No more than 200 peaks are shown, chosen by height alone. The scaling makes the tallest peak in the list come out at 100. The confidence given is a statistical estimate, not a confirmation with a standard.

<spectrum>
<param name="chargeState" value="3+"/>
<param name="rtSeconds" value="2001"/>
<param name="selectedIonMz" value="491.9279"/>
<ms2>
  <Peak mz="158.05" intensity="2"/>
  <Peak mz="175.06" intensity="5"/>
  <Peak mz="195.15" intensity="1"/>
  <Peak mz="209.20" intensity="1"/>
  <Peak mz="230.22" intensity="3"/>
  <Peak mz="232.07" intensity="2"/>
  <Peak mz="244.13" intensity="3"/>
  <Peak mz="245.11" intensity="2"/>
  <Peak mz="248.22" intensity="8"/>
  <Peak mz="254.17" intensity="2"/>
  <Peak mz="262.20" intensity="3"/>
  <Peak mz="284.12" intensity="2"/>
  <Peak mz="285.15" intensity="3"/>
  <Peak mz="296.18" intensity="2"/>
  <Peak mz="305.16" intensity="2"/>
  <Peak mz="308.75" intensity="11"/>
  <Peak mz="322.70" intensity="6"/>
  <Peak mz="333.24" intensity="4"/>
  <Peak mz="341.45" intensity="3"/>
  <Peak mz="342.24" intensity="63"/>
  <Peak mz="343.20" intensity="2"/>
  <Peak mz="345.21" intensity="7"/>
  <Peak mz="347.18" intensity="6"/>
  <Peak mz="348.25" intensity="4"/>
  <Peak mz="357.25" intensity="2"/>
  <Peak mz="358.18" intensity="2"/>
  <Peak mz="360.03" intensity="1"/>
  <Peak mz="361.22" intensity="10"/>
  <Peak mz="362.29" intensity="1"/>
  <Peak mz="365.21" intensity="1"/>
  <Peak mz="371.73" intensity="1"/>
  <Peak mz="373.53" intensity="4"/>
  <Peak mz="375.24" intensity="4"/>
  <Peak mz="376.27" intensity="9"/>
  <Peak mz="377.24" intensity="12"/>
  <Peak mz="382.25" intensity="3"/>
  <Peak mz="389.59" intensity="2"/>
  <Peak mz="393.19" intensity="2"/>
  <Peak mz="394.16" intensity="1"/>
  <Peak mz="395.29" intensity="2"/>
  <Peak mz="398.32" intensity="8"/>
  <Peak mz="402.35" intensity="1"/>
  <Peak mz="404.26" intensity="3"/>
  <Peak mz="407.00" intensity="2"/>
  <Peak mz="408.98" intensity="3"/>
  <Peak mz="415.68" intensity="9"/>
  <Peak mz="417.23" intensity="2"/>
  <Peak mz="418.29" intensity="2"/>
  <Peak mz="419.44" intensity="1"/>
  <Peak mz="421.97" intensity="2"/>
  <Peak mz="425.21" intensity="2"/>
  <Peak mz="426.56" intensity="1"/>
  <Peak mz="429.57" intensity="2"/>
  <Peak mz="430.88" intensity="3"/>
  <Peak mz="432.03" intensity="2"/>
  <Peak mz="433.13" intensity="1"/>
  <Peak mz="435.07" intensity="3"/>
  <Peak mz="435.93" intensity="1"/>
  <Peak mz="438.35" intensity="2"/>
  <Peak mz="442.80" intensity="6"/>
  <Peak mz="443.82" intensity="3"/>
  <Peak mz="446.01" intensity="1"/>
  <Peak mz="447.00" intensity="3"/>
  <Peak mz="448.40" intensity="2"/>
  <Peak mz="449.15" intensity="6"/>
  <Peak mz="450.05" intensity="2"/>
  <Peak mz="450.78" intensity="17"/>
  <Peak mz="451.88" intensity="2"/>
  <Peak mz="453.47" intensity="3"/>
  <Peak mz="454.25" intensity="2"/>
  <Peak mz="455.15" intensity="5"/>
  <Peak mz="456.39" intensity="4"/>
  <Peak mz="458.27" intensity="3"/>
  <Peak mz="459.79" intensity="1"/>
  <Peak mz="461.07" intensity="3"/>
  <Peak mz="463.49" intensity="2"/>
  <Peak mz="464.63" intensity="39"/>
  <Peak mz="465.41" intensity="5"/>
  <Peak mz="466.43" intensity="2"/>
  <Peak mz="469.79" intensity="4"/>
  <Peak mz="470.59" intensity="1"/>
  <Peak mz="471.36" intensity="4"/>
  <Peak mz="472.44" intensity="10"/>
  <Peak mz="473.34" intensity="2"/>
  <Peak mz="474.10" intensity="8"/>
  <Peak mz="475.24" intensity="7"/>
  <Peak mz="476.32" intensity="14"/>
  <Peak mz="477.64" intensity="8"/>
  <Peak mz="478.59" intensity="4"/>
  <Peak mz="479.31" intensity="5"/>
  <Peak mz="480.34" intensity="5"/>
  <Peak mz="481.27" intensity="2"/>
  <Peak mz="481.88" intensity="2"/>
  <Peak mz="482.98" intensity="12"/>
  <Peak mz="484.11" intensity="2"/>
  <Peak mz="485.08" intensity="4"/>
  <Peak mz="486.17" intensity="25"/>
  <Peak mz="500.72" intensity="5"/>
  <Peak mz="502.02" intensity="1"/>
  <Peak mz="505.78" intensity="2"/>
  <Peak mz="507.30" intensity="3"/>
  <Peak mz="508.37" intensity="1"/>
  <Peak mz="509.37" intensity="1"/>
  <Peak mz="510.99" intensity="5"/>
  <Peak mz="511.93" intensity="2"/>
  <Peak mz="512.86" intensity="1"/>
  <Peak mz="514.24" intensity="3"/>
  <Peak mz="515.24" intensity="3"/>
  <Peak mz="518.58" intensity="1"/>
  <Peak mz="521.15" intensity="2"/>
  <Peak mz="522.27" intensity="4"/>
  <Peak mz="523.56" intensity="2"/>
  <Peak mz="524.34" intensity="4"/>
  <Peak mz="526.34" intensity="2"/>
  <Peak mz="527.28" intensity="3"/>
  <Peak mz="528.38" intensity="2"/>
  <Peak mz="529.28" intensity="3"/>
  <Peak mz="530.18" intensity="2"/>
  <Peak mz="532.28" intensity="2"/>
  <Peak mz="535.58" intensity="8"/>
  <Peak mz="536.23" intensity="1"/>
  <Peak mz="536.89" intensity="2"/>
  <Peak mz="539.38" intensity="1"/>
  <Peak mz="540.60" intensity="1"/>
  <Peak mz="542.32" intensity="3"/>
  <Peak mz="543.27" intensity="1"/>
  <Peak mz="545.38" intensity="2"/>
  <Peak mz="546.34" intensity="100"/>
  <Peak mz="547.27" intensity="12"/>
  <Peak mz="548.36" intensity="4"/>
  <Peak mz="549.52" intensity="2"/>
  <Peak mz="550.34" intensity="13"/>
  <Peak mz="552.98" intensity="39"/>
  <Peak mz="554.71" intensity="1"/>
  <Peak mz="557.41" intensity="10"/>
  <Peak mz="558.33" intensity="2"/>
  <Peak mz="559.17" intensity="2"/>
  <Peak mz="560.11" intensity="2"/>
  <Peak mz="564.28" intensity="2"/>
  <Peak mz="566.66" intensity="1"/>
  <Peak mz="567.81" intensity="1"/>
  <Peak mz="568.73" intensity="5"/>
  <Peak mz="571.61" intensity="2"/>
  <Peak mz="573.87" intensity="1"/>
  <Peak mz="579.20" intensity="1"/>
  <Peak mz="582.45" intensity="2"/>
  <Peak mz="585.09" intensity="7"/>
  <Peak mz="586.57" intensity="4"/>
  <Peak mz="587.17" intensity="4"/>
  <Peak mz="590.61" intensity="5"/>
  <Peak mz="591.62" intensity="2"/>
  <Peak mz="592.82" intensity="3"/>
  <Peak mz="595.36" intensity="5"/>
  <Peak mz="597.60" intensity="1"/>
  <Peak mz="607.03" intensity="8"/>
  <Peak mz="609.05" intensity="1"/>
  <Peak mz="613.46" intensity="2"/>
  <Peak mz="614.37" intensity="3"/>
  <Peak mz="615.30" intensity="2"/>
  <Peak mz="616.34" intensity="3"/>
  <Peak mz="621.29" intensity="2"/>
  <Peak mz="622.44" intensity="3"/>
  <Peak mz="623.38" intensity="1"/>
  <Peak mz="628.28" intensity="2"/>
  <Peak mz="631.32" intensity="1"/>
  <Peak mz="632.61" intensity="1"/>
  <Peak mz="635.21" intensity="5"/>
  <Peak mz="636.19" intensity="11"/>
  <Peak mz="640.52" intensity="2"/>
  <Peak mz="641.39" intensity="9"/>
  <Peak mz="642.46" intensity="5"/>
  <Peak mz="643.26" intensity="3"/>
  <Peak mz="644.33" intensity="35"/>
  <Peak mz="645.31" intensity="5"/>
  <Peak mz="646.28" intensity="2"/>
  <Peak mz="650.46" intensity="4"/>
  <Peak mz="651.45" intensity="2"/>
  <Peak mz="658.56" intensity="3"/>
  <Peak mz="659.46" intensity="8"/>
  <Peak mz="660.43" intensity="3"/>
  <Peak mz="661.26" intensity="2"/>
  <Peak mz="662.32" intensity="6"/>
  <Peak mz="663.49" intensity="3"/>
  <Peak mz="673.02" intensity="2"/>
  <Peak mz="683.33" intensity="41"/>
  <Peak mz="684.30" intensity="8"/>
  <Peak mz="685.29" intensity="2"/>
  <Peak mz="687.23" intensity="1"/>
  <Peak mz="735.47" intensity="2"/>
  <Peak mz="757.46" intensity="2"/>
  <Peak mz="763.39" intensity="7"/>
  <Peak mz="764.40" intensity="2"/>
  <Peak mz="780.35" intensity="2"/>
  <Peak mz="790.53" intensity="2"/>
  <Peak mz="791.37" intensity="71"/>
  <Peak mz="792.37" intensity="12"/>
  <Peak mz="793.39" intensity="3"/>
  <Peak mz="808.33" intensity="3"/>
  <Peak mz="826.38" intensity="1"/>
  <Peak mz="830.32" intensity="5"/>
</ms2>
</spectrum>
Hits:
* (+229.16)-MPWFHGNISR (99%)
Chemical formula: C65[13C]4H101N18[15N]O15S
Theoretical neutral mass: 1472.7550 Da
Precursor mass error: +4.7 ppm
Intensity explained: 44%
Backbone bonds with an ion: 8 of 9
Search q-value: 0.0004
Protein match: Tyrosine-protein kinase SYK (Syk, P48025)
Species: Mus musculus
Peak assignments:
175.06,y1
262.20,y2
375.24,y3
546.34,y5
683.33,y6
342.24,y6++
415.68,y7++
557.41,y9++
361.22,b1
458.27,b2
644.33,b3
791.37,b4
464.63,b5++
550.34,b7++
641.39,b9-H2O++
486.17,prec-H2O+++
362.29,b1 isotope
547.27,y5 isotope
645.31,b3 isotope
684.30,y6 isotope
792.37,b4 isotope

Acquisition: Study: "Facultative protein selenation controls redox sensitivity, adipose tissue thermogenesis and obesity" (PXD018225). Organism: Mus musculus. Digestion of the proteins employed trypsin. Run on LTQ Orbitrap Velos, fragmented with CID. The fragment scans are low resolution (about ±0.5 m/z).